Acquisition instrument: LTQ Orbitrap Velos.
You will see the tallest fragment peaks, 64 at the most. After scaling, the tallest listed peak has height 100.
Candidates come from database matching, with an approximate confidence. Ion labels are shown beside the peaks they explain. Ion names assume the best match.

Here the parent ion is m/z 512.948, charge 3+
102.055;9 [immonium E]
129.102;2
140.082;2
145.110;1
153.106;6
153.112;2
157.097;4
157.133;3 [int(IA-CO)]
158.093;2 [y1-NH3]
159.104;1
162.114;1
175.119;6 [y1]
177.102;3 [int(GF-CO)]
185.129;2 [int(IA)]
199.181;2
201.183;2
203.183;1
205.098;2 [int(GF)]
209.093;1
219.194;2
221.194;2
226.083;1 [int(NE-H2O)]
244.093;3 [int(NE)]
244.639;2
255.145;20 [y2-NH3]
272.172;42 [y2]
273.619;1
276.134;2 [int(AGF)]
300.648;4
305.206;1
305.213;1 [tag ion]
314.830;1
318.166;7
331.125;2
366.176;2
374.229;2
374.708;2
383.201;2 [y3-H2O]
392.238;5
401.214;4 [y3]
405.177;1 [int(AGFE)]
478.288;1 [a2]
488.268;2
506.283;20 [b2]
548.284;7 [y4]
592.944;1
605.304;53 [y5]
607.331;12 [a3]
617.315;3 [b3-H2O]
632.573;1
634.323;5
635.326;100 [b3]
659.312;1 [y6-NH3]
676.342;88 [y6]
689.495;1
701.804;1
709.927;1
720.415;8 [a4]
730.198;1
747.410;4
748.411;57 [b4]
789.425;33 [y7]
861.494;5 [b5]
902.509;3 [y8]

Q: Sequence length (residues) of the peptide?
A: The peptide has 11 residues.

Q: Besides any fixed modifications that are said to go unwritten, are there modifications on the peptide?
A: Yes. Mods: an iTRAQ 8-plex tag on the N-terminus.

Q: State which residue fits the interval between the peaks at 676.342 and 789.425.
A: The residue matching the gap of 113.083 is leucine or isoleucine (L/I), residue mass 113.084.

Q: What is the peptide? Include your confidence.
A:
1. [+304.2054]-SNELIAGFEPR - high

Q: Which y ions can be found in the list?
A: y1, y2, y3, y4, y5, y6, y7 and y8.

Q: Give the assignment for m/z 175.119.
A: The ion observed at m/z 175.119 is y1. It represents the last residue (R), charge 1+.

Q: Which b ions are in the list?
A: b2, b3, b4 and b5.